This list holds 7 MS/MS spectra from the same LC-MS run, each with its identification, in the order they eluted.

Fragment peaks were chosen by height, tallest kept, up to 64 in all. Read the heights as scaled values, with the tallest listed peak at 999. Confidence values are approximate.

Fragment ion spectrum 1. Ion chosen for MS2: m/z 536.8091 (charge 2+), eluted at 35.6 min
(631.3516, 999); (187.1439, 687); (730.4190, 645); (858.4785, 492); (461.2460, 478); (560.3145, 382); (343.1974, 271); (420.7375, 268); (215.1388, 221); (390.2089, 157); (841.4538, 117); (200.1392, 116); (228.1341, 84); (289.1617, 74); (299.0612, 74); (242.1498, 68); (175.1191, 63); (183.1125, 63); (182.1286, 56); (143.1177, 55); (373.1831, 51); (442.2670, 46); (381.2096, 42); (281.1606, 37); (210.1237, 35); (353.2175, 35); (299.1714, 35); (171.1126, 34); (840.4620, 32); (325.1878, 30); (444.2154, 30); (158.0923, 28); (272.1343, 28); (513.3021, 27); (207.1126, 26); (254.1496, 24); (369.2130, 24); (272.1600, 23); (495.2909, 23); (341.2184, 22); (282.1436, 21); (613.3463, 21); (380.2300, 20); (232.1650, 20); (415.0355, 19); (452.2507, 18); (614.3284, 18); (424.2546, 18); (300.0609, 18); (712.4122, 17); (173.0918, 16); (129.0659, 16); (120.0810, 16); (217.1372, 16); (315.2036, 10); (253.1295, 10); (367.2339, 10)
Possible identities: {"TLQVAVATGGR": "99%"}
Source protein: Hexokinase-3 (HK3, P52790); Organism: Homo sapiens
Explained peaks: {"631.3516": "y(7)", "187.1439": "a(2)", "730.4190": "y(8)", "858.4785": "y(9)", "461.2460": "y(5)", "560.3145": "y(6)", "343.1974": "b(3)", "420.7375": "y(9)-H2O++", "215.1388": "b(2)", "390.2089": "y(4)", "841.4538": "y(9)-NH3", "200.1392": "QV-CO internal", "228.1341": "QV internal", "289.1617": "y(3)", "242.1498": "LQ internal", "175.1191": "y(1)", "143.1177": "VA-CO internal", "373.1831": "y(4)-NH3", "442.2670": "b(4)", "299.1714": "QVA internal", "171.1126": "VA internal", "840.4620": "y(9)-H2O", "325.1878": "b(3)-H2O", "444.2154": "y(5)-NH3", "158.0923": "y(1)-NH3", "272.1343": "y(3)-NH3", "513.3021": "b(5)", "254.1496": "VAT-H2O internal", "272.1600": "VAT internal", "495.2909": "b(5)-H2O", "341.2184": "LQV internal", "613.3463": "y(7)-H2O", "614.3284": "y(7)-NH3", "424.2546": "b(4)-H2O", "712.4122": "y(8)-H2O", "173.0918": "AT internal", "315.2036": "a(3)"}

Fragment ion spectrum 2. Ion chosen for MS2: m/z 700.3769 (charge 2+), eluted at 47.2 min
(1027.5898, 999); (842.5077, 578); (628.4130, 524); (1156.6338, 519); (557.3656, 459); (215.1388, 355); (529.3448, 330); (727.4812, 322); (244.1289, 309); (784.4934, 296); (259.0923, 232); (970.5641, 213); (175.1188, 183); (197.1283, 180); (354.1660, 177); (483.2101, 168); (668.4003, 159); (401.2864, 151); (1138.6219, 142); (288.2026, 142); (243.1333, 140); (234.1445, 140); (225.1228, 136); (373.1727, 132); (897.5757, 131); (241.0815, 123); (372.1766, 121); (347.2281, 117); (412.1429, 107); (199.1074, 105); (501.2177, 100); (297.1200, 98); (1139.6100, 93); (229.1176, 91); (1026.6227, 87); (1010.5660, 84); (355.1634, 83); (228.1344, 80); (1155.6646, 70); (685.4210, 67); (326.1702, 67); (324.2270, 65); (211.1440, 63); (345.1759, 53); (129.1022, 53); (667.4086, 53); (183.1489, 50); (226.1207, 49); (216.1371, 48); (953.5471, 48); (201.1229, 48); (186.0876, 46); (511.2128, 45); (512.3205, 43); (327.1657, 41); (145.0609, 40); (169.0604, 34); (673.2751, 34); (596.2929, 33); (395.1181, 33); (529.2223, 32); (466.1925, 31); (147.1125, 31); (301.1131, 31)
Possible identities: {"SGVEGQDVVQLLR": "99%"}
Source protein: Hexokinase-3 (HK3, P52790); Organism: Homo sapiens
Explained peaks: {"1027.5898": "y(9)", "842.5077": "y(7)", "628.4130": "y(5)", "1156.6338": "y(10)", "529.3448": "y(4)", "727.4812": "y(6)", "244.1289": "b(3)", "970.5641": "y(8)", "175.1188": "y(1)", "401.2864": "y(3)", "1138.6219": "y(10)-H2O", "288.2026": "y(2)", "373.1727": "b(4)", "1139.6100": "y(10)-NH3", "229.1176": "VE internal", "1010.5660": "y(9)-NH3", "355.1634": "b(4)-H2O", "228.1344": "VQ internal", "345.1759": "a(4)", "226.1207": "b(3)-H2O", "216.1371": "a(3)", "953.5471": "y(8)-NH3", "201.1229": "VE-CO internal", "186.0876": "GQ internal", "512.3205": "y(4)-NH3", "145.0609": "b(2)", "673.2751": "b(7)", "301.1131": "GQD internal"}

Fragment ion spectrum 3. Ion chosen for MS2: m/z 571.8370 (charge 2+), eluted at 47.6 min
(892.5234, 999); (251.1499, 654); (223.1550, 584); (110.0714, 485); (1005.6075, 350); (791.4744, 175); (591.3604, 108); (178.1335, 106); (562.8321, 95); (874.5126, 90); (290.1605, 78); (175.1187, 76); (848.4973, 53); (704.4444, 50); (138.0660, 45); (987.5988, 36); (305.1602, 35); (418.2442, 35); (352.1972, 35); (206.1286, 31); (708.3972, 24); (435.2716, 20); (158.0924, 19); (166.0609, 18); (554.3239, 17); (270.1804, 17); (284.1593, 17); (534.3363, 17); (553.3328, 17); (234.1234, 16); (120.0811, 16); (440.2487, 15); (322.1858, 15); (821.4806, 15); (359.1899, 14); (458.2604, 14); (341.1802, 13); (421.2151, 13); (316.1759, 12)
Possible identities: {"HLTSLGVLFR": "99%"}
Source protein: Hexokinase-3 (HK3, P52790); Organism: Homo sapiens
Explained peaks: {"892.5234": "y(8)", "251.1499": "b(2)", "223.1550": "a(2)", "110.0714": "immonium H", "1005.6075": "y(9)", "791.4744": "y(7)", "591.3604": "y(5)", "562.8321": "parent-H2O++", "874.5126": "y(8)-H2O", "175.1187": "y(1)", "704.4444": "y(6)", "987.5988": "y(9)-H2O", "305.1602": "y(2)-NH3", "418.2442": "y(3)-NH3", "352.1972": "b(3)", "708.3972": "b(7)", "435.2716": "y(3)", "158.0924": "y(1)-NH3", "270.1804": "LGV internal", "534.3363": "y(4)", "120.0811": "immonium F", "322.1858": "y(2)", "821.4806": "b(8)", "359.1899": "TSLG internal", "421.2151": "b(4)-H2O"}

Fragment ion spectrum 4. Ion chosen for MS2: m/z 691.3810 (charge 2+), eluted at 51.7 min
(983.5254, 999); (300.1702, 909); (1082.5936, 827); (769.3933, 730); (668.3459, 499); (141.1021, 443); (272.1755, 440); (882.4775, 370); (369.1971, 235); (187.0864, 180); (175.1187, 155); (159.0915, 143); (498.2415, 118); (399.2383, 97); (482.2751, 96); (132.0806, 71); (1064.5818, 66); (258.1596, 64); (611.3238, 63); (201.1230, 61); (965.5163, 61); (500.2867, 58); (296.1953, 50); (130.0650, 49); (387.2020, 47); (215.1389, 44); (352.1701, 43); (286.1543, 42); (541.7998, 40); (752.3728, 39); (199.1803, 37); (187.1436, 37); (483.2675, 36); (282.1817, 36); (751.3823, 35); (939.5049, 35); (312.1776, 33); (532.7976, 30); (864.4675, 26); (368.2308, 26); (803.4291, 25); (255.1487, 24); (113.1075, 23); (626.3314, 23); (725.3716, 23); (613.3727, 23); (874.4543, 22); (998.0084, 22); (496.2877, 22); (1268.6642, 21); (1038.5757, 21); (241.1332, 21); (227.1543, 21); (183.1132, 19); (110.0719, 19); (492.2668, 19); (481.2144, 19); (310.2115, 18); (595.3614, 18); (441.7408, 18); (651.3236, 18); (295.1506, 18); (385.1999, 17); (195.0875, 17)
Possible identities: {"LWVTLTGIEGHR": "99%"}
Source protein: Hexokinase-3 (HK3, P52790); Organism: Homo sapiens
Explained peaks: {"983.5254": "y(9)", "300.1702": "b(2)", "1082.5936": "y(10)", "769.3933": "y(7)", "668.3459": "y(6)", "272.1755": "a(2)", "882.4775": "y(8)", "369.1971": "y(3)", "175.1187": "y(1)", "159.0915": "immonium W", "498.2415": "y(4)", "399.2383": "b(3)", "482.2751": "b(4)-H2O", "1064.5818": "y(10)-H2O", "258.1596": "WV-CO internal", "611.3238": "y(5)", "201.1230": "VT internal", "965.5163": "y(9)-H2O", "500.2867": "b(4)", "387.2020": "WVT internal", "215.1389": "TL internal", "352.1701": "y(3)-NH3", "286.1543": "WV internal", "541.7998": "y(10)++", "752.3728": "y(7)-NH3", "187.1436": "TL-CO internal", "751.3823": "y(7)-H2O", "312.1776": "y(2)", "532.7976": "y(10)-H2O++", "864.4675": "y(8)-H2O", "626.3314": "y(11)-NH3++", "613.3727": "b(5)", "1268.6642": "y(11)", "183.1132": "VT-H2O internal", "110.0719": "immonium H", "492.2668": "y(9)++", "481.2144": "y(4)-NH3", "595.3614": "b(5)-H2O", "441.7408": "y(8)++", "651.3236": "y(6)-NH3", "295.1506": "y(2)-NH3", "385.1999": "y(7)++", "195.0875": "GH internal"}

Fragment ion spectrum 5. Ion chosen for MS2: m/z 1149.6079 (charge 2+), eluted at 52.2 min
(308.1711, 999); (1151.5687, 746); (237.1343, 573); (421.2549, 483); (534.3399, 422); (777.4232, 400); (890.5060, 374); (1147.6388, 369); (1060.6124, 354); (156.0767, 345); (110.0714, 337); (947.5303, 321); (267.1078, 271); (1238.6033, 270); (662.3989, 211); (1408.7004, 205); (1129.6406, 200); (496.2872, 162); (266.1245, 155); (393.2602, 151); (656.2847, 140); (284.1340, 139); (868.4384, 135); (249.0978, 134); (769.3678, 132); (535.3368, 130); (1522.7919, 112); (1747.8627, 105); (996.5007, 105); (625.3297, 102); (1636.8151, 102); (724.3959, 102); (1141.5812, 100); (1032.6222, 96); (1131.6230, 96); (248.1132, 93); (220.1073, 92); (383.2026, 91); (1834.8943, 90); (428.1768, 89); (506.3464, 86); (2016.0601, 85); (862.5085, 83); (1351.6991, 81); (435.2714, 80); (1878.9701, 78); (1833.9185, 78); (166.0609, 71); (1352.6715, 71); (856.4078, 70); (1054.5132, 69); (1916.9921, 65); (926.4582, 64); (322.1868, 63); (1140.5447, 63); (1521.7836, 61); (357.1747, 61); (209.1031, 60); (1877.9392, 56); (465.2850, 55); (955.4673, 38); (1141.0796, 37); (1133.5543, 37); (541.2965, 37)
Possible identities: {"VHAILQDLGLSPGASDVELVQH": "99%"}
Source protein: Hexokinase-3 (HK3, P52790); Organism: Homo sapiens
Explained peaks: {"308.1711": "b(3)", "1151.5687": "y(11)", "237.1343": "b(2)", "421.2549": "b(4)", "534.3399": "b(5)", "777.4232": "b(7)", "890.5060": "b(8)", "1147.6388": "b(11)", "1060.6124": "b(10)", "156.0767": "y(1)", "110.0714": "immonium H", "947.5303": "b(9)", "267.1078": "y(2)-NH3", "1238.6033": "y(12)", "662.3989": "b(6)", "1408.7004": "y(14)", "1129.6406": "b(11)-H2O", "496.2872": "y(4)", "266.1245": "y(2)-H2O", "393.2602": "a(4)", "284.1340": "y(2)", "1522.7919": "y(15) iso1", "1747.8627": "y(17)-NH3", "625.3297": "y(5)", "1636.8151": "y(16)", "724.3959": "y(6)", "1032.6222": "a(10)", "383.2026": "y(3)", "428.1768": "PGASD internal", "506.3464": "a(5)", "862.5085": "a(8)", "435.2714": "HAIL internal", "1054.5132": "y(10)", "926.4582": "y(8)", "322.1868": "HAI internal", "1521.7836": "y(15)", "357.1747": "LQD internal", "209.1031": "HA internal", "1877.9392": "y(18)", "1133.5543": "y(11)-H2O"}

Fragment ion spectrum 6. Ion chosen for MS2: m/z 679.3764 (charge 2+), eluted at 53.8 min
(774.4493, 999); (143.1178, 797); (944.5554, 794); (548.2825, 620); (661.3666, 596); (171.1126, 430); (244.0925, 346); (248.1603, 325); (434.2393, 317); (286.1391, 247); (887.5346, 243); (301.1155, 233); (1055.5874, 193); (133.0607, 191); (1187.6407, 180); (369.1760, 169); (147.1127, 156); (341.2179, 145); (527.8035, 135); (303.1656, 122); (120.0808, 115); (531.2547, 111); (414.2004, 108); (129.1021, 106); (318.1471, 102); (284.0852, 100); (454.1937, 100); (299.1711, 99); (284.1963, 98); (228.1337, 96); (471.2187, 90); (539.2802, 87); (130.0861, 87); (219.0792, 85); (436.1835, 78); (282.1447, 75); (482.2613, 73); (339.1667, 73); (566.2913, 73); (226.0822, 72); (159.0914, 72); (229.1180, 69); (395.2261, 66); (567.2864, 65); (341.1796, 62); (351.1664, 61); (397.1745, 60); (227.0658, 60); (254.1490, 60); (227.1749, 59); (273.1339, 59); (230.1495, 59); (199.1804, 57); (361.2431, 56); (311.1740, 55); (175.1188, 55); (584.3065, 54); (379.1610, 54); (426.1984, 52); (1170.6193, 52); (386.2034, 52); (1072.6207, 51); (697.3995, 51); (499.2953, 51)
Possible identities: {"GLDQGILLNWTK": "99%"}
Source protein: Hexokinase-3 (HK3, P52790); Organism: Homo sapiens
Explained peaks: {"774.4493": "y(6)", "143.1178": "a(2)", "944.5554": "y(8)", "548.2825": "y(4)", "661.3666": "y(5)", "171.1126": "b(2)", "244.0925": "DQ internal", "248.1603": "y(2)", "434.2393": "y(3)", "286.1391": "b(3)", "887.5346": "y(7)", "301.1155": "DQG internal", "1055.5874": "y(9)-NH3", "1187.6407": "y(10)", "147.1127": "y(1)", "341.2179": "LLN internal", "527.8035": "y(9)-H2O++", "531.2547": "y(4)-NH3", "414.2004": "b(4)", "129.1021": "y(1)-H2O", "454.1937": "b(5)-NH3", "299.1711": "QGI internal", "284.1963": "GIL internal", "228.1337": "LN internal", "471.2187": "b(5)", "130.0861": "y(1)-NH3", "566.2913": "b(6)-H2O", "159.0914": "immonium W", "229.1180": "LD internal", "397.1745": "b(4)-NH3", "227.1749": "IL internal", "230.1495": "y(2)-H2O", "199.1804": "IL-CO internal", "584.3065": "b(6)", "1170.6193": "y(10)-NH3", "386.2034": "a(4)", "1072.6207": "y(9)"}

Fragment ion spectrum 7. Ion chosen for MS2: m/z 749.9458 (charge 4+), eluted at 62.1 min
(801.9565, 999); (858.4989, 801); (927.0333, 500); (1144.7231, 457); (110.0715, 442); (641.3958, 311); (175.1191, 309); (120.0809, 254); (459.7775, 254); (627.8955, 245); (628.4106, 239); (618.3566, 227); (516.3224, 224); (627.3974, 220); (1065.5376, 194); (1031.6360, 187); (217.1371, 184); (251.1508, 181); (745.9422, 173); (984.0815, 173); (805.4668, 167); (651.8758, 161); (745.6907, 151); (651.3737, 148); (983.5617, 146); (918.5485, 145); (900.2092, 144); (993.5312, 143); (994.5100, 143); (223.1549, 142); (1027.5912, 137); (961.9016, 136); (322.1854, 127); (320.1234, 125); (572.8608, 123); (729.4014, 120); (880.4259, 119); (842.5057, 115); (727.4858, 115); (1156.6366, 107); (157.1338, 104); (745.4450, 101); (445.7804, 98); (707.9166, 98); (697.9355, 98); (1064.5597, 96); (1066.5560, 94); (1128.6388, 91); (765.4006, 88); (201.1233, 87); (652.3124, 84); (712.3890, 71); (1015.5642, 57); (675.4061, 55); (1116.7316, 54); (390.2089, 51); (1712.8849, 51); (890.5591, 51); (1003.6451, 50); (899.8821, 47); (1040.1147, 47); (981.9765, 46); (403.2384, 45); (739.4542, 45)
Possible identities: {"LGEIVRHILLHLTSLGVLFRGQQIQR": "90%"}
Source protein: Hexokinase-3 (HK3, P52790); Organism: Homo sapiens
Explained peaks: {"801.9565": "y(14)++", "858.4989": "y(15)++", "927.0333": "y(16)++", "1144.7231": "b(10)", "110.0715": "immonium H", "641.3958": "b(11)++", "175.1191": "y(1)", "120.0809": "immonium F", "459.7775": "b(8)++", "618.3566": "y(16)+++", "516.3224": "b(9)++", "1031.6360": "b(9)", "251.1508": "HI internal", "745.9422": "parent-NH3++++ iso1", "805.4668": "b(7)", "651.8758": "y(11)++ iso1", "745.6907": "parent-NH3++++", "651.3737": "y(11)++", "983.5617": "y(17)++", "918.5485": "b(8)", "900.2092": "y(23)+++ iso1", "223.1549": "HI-CO internal", "961.9016": "y(25)+++", "572.8608": "b(10)++", "729.4014": "y(6)", "745.4450": "parent-H2O++++", "707.9166": "y(12)++", "697.9355": "b(12)++", "1128.6388": "y(9)-NH3", "201.1233": "SL internal", "1116.7316": "a(10)", "890.5591": "a(8)", "1003.6451": "a(9)", "899.8821": "y(23)+++", "1040.1147": "y(18)++", "403.2384": "b(7)++", "739.4542": "b(13)-H2O++"}

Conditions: Sample from Homo sapiens. Fragmentation method: HCD.